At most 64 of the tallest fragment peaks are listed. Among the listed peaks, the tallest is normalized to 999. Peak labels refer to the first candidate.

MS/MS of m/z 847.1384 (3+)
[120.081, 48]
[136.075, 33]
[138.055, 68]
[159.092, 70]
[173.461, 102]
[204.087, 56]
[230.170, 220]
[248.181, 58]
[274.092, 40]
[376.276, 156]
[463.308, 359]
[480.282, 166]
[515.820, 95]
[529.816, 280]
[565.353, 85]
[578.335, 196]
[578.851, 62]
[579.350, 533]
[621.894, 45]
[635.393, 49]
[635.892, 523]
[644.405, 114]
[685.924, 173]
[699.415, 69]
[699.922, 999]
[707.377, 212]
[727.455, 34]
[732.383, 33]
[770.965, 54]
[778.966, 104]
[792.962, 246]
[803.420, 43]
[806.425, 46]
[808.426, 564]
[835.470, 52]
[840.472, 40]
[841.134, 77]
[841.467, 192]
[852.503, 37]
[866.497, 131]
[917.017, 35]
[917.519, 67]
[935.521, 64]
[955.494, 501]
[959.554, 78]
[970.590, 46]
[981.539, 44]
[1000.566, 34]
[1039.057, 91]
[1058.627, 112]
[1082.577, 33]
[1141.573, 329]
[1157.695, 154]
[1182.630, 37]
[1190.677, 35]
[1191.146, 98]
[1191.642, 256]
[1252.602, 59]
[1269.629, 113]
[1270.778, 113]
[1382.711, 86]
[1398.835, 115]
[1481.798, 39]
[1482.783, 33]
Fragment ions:
* 376.276 = y1
* 463.308 = y2
* 578.335 = y3
* 707.377 = y4
* 808.426 = y5
* 955.494 = y6
* 1141.573 = y7
* 1269.629 = y8
* 1382.711 = y9
* 959.554 = b4
* 480.282 = b4++
* 1058.627 = b5
* 529.816 = b5++
* 1157.695 = b6
* 579.350 = b6++
* 1270.778 = b7
* 635.892 = b7++
* 1398.835 = b8
* 699.922 = b8++
* 792.962 = b9++
* 866.497 = b10++
* 917.017 = b11++
* 981.539 = b12++
* 1039.057 = b13++
* 1082.577 = b14++
* 1252.602 = y8-NH3
* 732.383 = y10-H2O++
* 841.134 = precursor-H2O+++
* 841.467 = precursor-NH3+++
* 120.081 = F immonium
* 159.092 = W immonium
* 230.170 = whole tag
* 917.519 = b11++ iso1
Matches:
  (tmt)-ENK(tmt)EVVLQWFTEN(deam)SK(tmt)	0.99
Molecular formula: C107[13C]12H186N23[15N]3O34
Intensity explained: 77%
Bond coverage: 11 of 14
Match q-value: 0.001
Neutral mass: 2538.393 Da

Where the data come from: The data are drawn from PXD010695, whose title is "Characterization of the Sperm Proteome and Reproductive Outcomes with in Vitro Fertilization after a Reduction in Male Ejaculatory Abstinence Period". The sample was prepared from Homo sapiens. Sample details: material: sperm from semen; clinical group: normal. Digestion of the proteins employed trypsin. How were the spectra acquired? On Orbitrap Fusion, using HCD.